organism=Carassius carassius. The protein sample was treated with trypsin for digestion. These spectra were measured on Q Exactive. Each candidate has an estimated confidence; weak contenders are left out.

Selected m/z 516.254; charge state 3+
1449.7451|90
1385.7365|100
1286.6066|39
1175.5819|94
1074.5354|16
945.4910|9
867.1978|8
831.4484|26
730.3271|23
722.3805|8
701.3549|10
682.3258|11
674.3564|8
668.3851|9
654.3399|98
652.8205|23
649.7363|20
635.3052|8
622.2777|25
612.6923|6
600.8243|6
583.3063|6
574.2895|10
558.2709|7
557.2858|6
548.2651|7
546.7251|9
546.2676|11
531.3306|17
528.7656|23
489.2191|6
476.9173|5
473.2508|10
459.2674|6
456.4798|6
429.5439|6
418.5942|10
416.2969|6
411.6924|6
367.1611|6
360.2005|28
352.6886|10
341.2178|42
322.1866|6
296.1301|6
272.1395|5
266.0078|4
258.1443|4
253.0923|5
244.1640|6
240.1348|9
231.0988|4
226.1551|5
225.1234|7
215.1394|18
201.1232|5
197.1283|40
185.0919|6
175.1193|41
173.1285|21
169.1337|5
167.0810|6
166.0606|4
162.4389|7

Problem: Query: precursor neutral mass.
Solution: From (m/z − 1.00728) × 3 we get 1545.740 Da.

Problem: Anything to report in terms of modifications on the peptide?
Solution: The answer is no.

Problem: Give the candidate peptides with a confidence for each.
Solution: ELETENYHDIKR - confident, 99%

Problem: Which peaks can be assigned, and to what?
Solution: y1 at 175.1193, a2 at 215.1394, b2-H2O at 225.1234, y3 at 416.2969, y7²⁺ at 473.2508, y8-H2O²⁺ at 528.7656, y4 at 531.3306, y10²⁺ at 652.8205, y5 at 668.3851, y6 at 831.4484, y7 at 945.4910, y8 at 1074.5354, y9 at 1175.5819, y10-H2O at 1286.6066

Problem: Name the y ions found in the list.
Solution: y1, y3, y4, y5, y6, y7, y8, y9 and y10.